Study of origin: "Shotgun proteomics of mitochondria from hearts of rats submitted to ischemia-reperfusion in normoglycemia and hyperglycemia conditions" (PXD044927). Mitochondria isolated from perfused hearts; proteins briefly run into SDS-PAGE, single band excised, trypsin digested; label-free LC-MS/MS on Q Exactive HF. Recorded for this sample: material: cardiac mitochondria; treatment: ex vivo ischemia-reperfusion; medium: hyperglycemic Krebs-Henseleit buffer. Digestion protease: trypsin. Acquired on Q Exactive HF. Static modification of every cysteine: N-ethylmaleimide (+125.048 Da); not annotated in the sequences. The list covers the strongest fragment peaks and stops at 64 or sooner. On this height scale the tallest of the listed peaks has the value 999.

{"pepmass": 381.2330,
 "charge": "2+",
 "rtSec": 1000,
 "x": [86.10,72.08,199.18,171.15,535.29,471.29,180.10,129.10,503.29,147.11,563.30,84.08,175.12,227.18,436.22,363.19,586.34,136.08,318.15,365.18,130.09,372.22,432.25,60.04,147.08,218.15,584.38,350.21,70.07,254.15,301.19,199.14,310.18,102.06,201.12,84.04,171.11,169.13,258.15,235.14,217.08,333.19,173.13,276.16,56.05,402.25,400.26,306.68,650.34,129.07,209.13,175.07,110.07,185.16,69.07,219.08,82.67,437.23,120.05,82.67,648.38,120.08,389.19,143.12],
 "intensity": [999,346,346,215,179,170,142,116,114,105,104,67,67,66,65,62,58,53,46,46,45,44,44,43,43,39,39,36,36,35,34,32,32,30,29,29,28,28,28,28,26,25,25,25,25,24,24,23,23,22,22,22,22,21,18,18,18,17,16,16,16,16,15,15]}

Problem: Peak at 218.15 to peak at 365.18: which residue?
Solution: Subtraction gives 147.03, which matches the residue mass of methionine (M) with oxidation (147.04).

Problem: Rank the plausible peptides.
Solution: {"IIVAM[+15.9949]AK": "99%"}

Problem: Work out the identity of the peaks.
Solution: 147.11 y1 | 218.15 y2 | 365.18 y3 | 436.22 y4 | 535.29 y5 | 227.18 b2 | 129.10 y1-18 | 130.09 y1-17 | 201.12 y2-17 | 301.19 y3-64 | 471.29 y5-64 | 584.38 y6-64 | 199.18 a2 | 372.22 precursor-18^2 | 143.12 internal VA-28 | 171.11 internal VA | 219.08 internal AM[+15.9949] | 318.15 internal VAM[+15.9949] | 72.08 immonium V | 84.08 immonium K-17 | 86.10 immonium L/I

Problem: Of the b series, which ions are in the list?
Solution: b2.